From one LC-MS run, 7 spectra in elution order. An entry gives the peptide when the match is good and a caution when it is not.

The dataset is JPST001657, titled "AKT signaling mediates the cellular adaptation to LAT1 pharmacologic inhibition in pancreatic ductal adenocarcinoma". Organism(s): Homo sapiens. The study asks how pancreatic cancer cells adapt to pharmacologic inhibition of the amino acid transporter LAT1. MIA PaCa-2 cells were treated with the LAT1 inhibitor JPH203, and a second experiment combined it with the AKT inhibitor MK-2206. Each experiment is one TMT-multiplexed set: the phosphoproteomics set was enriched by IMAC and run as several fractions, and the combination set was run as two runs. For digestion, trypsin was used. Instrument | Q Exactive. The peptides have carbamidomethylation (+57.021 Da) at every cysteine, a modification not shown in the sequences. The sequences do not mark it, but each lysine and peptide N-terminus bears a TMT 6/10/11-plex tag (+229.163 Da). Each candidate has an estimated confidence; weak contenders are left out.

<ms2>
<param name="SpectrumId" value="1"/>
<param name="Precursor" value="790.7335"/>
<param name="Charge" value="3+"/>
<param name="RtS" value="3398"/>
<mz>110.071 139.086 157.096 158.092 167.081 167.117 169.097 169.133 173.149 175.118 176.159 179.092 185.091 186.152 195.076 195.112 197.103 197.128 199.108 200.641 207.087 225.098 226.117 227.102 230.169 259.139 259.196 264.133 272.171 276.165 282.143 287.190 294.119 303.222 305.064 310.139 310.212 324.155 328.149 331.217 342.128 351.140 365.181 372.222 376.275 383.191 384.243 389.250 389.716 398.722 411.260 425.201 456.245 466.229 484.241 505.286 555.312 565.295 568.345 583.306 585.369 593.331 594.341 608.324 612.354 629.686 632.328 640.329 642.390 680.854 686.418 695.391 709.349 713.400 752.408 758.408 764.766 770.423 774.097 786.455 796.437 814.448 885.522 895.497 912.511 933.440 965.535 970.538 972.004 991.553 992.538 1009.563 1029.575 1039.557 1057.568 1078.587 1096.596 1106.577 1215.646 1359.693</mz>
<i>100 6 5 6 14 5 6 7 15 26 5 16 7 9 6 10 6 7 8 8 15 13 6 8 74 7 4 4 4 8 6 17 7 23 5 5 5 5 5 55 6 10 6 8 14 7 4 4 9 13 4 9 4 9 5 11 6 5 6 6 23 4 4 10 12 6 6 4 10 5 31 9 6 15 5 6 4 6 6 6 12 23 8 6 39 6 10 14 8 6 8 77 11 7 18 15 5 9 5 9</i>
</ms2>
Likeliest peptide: TPPSTTVGSHS(ph)PPETPVLTR
Confidence: 0.99
Other contenders: -
Fragment assignments:
110.071 imm(H)
1009.563 y9+
230.169 tag ion
331.217 b1+
912.511 y8+
686.418 y6+
175.118 y1+
814.448 b6+
303.222 a1+
585.369 y5+
1057.568 b9+
1078.587 y10-H3PO4+
207.087 internal SH-H2O
713.400 b5+
970.538 b8+
167.081 internal PS-H2O
225.098 internal SH
612.354 b4+
796.437 b6-H2O+
505.286 y9++
1029.575 a9+
608.324 y11-H3PO4++
195.112 internal PP
1359.693 y13-H3PO4+
425.201 internal PPET
695.391 b5-H2O+
199.108 internal TP
992.538 y9-NH3+
276.165 y2+
227.102 internal PE
372.222 y3-NH3+
383.191 internal PPST
169.133 internal PV-CO
259.139 y2-NH3+
197.128 internal PV
1039.557 b9-H2O+
185.091 internal PS
991.553 y9-H2O+
632.328 b11-H3PO4++
568.345 y5-NH3+
282.143 internal PPS
895.497 b7-H2O+
197.103 internal SH-CO
158.092 y1-NH3+
786.455 a6+
583.306 internal PPSTTV
680.854 b12-H3PO4++
324.155 internal PPE
1215.646 y11-H3PO4+
484.241 internal PPSTT
167.117 internal PP-CO
157.096 internal VG
310.212 internal PVL
328.149 internal PET
310.139 internal PET-H2O
305.064 internal HS(ph)
411.260 internal TPVL
389.250 y3+
264.133 internal PPS-H2O
594.341 b4-H2O+

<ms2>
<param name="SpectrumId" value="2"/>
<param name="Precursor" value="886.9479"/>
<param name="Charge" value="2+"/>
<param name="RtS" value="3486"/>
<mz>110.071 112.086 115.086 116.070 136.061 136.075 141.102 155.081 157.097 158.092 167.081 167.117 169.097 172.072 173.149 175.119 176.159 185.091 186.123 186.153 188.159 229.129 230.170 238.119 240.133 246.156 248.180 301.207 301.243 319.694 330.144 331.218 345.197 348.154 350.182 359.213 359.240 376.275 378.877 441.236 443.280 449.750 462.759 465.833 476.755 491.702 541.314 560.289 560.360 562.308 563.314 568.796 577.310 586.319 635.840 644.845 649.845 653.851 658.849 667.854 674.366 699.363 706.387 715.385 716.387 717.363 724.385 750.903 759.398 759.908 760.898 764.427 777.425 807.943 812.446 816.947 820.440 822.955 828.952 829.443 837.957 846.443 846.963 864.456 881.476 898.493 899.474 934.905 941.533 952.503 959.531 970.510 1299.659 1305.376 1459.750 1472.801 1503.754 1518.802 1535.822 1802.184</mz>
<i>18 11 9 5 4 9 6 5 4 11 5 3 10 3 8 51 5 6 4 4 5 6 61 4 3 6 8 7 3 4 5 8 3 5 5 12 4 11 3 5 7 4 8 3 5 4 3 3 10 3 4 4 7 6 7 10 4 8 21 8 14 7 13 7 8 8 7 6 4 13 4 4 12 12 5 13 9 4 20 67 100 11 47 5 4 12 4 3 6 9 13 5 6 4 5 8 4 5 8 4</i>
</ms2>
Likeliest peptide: ESNRLS(ph)APSYLAR
Confidence: 0.99
Other contenders: -
Fragment assignments:
837.957 precursor-H3PO4++
230.170 tag ion
175.119 y1+
658.849 b10-H3PO4++
959.531 y9-H3PO4+
706.387 y6+
898.493 b6-H3PO4+
777.425 y7+
359.213 b1+
112.086 imm(R-NH3)
158.092 y1-NH3+
846.443 y8-H3PO4+
136.075 imm(Y)
716.387 b4+
331.218 a1+
699.363 b4-NH3+
577.310 b9-H3PO4++
715.385 b11-H3PO4++
229.129 y2-NH3+
246.156 y2+
750.903 b12-H3PO4++
330.144 internal PSY-H2O
812.446 b5-NH3+
348.154 internal PSY
449.750 b6-H3PO4++
359.240 y3+
560.289 b3+

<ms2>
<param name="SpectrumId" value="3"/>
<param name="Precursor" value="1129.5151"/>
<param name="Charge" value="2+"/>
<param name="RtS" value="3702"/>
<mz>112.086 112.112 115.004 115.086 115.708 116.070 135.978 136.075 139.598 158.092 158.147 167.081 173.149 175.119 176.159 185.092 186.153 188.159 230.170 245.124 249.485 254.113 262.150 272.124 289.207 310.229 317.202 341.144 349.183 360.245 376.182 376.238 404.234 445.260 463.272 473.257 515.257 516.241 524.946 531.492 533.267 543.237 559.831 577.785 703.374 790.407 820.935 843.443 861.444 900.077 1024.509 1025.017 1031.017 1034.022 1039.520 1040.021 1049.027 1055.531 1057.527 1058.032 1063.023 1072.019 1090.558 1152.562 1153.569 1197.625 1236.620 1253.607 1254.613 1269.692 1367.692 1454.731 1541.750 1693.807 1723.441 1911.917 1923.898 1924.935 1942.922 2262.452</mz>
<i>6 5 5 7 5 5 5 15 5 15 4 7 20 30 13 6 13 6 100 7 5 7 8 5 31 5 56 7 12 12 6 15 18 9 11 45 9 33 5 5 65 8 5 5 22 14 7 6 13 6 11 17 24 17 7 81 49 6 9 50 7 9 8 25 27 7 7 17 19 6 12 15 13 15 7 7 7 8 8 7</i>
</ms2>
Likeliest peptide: SSS(ph)M(ox)SSLTGAYASGIPSSSR
Confidence: 0.60
Other contenders: SSSM(ox)S(ph)SLTGAYASGIPSSSR (0.20); SSSM(ox)SS(ph)LTGAYASGIPSSSR (0.15)
Fragment assignments for the leading candidate:
230.170 tag ion
533.267 y5+
317.202 b1+
473.257 b3-H3PO4+
516.241 y5-NH3+
289.207 a1+
175.119 y1+
1153.569 y12+ 13C
1152.562 y12+
703.374 y7+
1254.613 y13+ 13C
404.234 b2+
1253.607 y13+
158.092 y1-NH3+
136.075 imm(Y)
376.238 a2+
790.407 y8+
861.444 y9+
349.183 y3+
1024.509 y10+
515.257 y5-H2O+
262.150 y2+
543.237 a3+
254.113 internal PSS-H2O
245.124 y2-NH3+
112.086 imm(R-NH3)
272.124 internal PSS

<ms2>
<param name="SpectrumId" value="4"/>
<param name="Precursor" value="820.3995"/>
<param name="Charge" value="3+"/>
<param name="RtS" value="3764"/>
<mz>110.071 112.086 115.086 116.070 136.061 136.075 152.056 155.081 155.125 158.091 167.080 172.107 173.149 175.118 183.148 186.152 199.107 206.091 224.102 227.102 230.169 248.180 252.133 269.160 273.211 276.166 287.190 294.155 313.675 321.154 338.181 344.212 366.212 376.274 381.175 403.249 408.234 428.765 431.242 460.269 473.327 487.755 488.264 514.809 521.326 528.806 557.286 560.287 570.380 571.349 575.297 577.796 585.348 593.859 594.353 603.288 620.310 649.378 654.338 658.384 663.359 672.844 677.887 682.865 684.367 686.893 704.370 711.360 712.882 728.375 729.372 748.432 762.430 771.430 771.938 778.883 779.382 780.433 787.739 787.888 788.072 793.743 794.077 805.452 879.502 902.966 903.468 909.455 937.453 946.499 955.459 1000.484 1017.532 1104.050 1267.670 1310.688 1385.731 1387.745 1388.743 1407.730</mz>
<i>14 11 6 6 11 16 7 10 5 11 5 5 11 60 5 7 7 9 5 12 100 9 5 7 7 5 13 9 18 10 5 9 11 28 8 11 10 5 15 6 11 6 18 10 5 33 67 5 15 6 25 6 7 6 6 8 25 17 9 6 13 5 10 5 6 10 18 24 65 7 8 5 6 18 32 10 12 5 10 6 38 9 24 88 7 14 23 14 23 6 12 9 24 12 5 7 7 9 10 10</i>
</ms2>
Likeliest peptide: GGSGS(ph)PGPEPPGRPDGPSLLYR
Confidence: 0.99
Other contenders: -
Fragment assignments:
230.169 tag ion
805.452 y7+
557.286 b5-H3PO4+
712.882 y13++
175.118 y1+
620.310 internal PPGRPD
711.360 b7-H3PO4+
1017.532 y9+
903.468 y17++ 13C
937.453 b9-H3PO4+
704.370 y13-NH3++
488.264 b4+
136.075 imm(Y)
431.242 b3+
902.966 y17++
287.190 b1+
779.382 b15-H3PO4++ 13C
227.102 internal PE
403.249 a3+
158.091 y1-NH3+
112.086 imm(R-NH3)
155.081 internal PG
778.883 b15-H3PO4++
408.234 internal PPGR
321.154 y2-NH3+
787.739 precursor-H3PO4+++
1407.730 y13-NH3+
654.338 b6-H3PO4+
344.212 b2+
381.175 internal PGPE
199.107 internal PE-CO
1310.688 y12-NH3+
460.269 a4+
252.133 internal PGP
338.181 y2+
748.432 y6+
672.844 b13-H3PO4++

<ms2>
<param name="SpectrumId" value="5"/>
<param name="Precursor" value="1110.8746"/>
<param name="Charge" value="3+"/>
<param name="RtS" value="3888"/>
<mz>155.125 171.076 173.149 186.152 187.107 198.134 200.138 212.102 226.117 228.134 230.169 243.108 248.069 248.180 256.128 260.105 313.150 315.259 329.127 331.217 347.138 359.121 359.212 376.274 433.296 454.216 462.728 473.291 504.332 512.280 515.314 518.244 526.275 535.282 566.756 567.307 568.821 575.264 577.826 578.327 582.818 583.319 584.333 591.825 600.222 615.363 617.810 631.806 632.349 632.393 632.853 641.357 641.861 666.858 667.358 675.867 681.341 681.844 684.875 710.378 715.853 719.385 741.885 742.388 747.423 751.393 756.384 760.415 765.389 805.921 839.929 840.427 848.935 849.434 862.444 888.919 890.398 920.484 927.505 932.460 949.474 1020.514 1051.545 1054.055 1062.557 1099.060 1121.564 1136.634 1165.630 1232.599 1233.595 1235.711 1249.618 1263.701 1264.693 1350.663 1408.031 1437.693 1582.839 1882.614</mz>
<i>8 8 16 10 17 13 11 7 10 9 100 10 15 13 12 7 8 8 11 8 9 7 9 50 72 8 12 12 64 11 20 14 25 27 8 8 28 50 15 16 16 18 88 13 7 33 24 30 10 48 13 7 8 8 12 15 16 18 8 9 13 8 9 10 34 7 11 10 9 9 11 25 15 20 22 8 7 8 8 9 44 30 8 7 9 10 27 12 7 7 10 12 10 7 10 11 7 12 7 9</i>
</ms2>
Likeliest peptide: ERS(ph)PQQNIVSCVSVSTQTASDDQAGK
Confidence: 0.99
Other contenders: -
Fragment assignments:
230.169 tag ion
584.333 b3-H3PO4+
433.296 y2+
504.332 y3+
376.274 y1+
575.264 b7++
632.393 y4+
949.474 y7+
747.423 y5+
615.363 y4-NH3+
631.806 b8++
1020.514 y8+
1121.564 y9+
526.275 b7-H3PO4++
862.444 y6+
515.314 b2+
849.434 b13-H3PO4++ 13C
681.844 b9++ 13C
583.319 b8-H3PO4++ 13C
187.107 internal VS
582.818 b8-H3PO4++
681.341 b9++
675.867 b10-H3PO4++
848.935 b13-H3PO4++
248.069 internal SC
518.244 b6++
715.853 b10-H2O++
632.853 b9-H3PO4++ 13C
1437.693 y12+
1350.663 y11+
329.127 internal VSC-H2O
200.138 internal NI-CO
1249.618 y10+
243.108 internal QN
226.117 internal PQ
1264.693 b9-H3PO4+ 13C
632.349 b9-H3PO4++
1233.595 y10-NH3+ 13C
228.134 internal NI
359.212 b1+
347.138 internal VSC
454.216 b5++
888.919 b13-H2O++
331.217 a1+
1051.545 b7-H3PO4+
566.756 b7-NH3++
1232.599 y10-NH3+
359.121 internal DDQ
890.398 b5-NH3+
1263.701 b9-H3PO4+
260.105 internal CV

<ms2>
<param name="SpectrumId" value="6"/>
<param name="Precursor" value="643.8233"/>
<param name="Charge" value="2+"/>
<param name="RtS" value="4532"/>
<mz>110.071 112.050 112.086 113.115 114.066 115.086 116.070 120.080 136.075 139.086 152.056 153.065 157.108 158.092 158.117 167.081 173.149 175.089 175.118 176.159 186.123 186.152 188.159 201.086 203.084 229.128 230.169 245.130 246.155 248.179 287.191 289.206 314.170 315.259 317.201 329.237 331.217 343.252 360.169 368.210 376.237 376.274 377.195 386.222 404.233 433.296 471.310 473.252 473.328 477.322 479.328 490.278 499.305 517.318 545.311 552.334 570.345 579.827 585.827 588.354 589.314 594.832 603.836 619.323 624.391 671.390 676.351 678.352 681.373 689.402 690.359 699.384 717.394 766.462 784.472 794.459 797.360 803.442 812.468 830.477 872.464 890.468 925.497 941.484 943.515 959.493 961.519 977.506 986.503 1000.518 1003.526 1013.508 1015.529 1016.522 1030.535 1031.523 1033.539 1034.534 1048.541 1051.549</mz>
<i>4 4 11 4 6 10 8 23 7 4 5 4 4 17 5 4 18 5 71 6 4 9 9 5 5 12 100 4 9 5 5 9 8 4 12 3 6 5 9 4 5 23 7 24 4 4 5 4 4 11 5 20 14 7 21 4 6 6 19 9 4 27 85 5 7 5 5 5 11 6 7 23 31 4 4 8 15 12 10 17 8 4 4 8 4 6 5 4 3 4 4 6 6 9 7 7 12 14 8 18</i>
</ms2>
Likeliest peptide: SS(ph)LAELMAR
Confidence: 0.98
Other contenders: -
Fragment assignments:
230.169 tag ion
175.118 y1+
594.832 precursor-H3PO4++
386.222 b2-H3PO4+
699.384 b5-H3PO4+
490.278 y4+
158.092 y1-NH3+
797.360 b5+
499.305 b3-H3PO4+
317.201 b1+
229.128 y2-NH3+
803.442 y7+
112.086 imm(R-NH3)
812.468 b6-H3PO4+
360.169 y3-NH3+
246.155 y2+
289.206 a1+
872.464 y8-H3PO4+
314.170 internal LAE
690.359 y6+
377.195 y3+
570.345 b4-H3PO4+
619.323 y5+
473.252 y4-NH3+
943.515 b7-H3PO4+
157.108 y1-H2O+

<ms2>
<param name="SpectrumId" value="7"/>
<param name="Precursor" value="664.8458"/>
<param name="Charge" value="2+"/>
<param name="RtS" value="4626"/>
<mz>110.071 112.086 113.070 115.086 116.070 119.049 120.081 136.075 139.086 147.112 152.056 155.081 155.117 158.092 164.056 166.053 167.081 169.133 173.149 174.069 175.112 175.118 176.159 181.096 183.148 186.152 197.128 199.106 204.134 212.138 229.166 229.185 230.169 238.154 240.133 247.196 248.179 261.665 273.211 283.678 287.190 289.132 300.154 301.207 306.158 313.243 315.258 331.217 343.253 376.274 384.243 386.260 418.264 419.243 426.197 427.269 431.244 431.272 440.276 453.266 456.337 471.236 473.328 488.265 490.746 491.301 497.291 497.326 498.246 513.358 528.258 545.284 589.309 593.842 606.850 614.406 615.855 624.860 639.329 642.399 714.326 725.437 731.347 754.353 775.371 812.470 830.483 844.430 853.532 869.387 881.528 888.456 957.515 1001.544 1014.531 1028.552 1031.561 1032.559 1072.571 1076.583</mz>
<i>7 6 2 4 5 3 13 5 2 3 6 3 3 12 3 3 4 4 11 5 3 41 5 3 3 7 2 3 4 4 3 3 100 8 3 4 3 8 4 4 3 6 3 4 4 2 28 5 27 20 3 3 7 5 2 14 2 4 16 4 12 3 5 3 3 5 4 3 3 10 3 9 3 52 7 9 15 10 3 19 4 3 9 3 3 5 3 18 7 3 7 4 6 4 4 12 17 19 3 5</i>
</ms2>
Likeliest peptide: ILGETS(ph)LMR
Confidence: 0.80
Other contenders: ILGET(ph)SLMR (0.20)
Fragment assignments for the leading candidate:
230.169 tag ion
175.118 y1+
315.258 a1+
343.253 b1+
642.399 b4+
615.855 precursor-H3PO4++
158.092 y1-NH3+
456.337 b2+
513.358 b3+
614.406 a4+
112.086 imm(R-NH3)
289.132 y2-NH3+
419.243 y3+
812.470 b6-H3PO4+
306.158 y2+
888.456 y8-H3PO4+
589.309 y5-H3PO4+
488.265 y4-H3PO4+
725.437 b5-H2O+
300.154 internal LGE
775.371 y7-H3PO4+